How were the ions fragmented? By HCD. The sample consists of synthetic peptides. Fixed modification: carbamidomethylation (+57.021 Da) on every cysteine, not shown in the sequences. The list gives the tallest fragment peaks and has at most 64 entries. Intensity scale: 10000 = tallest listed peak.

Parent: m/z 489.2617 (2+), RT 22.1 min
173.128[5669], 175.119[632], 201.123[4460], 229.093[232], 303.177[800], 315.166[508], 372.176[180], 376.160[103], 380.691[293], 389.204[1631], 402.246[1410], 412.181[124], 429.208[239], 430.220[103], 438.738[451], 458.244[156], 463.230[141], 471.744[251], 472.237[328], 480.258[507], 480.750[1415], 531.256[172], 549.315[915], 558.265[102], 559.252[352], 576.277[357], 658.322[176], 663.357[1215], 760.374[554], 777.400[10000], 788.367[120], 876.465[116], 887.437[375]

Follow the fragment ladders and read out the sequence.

The 2+ precursor ion, m/z 489.2617, has neutral mass 976.509 Da.

y ions read from the C-terminal end; the starting point is water plus a proton (19.018):
y1 175.119: +156.101 = R
y2 303.177: +128.058 = Q
y3 402.246: +99.069 = V
y4 549.315: +147.069 = F
y5 663.357: +114.042 = N
y6 777.400: +114.043 = N
y7 876.465: +99.065 = V
The last y ion falls 101.05 short of MH+, which corresponds to T

Series: b; read from: N-terminus; start: a proton (1.007):
b2 201.123: +200.116 = tentatively L/I + S, or T + V, order unknown
b3 315.166: +114.043 = N
b4 429.208: +114.042 = N
b5 576.277: +147.069 = F
Between the last b ion and the whole peptide (MH+ - H2O): 383.23 = a gap, not read here

Sequence matched: TVNNFVQR (theoretical mass 976.509 Da).

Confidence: near certain
Annotated peaks:
a2: 173.128
y1: 175.119
b2: 201.123
int(NN): 229.093
y2: 303.177
b3: 315.166
int(NNF): 376.160
y6-NH3²⁺: 380.691
y6²⁺: 389.204
y3: 402.246
b4-NH3: 412.181
b4: 429.208
y7-NH3²⁺: 430.220
y7²⁺: 438.738
p-H2O²⁺: 480.258
p-NH3²⁺: 480.750
y4: 549.315
b5-H2O: 558.265
b5-NH3: 559.252
b5: 576.277
b6-NH3: 658.322
y5: 663.357
y6-NH3: 760.374
y6: 777.400
y7: 876.465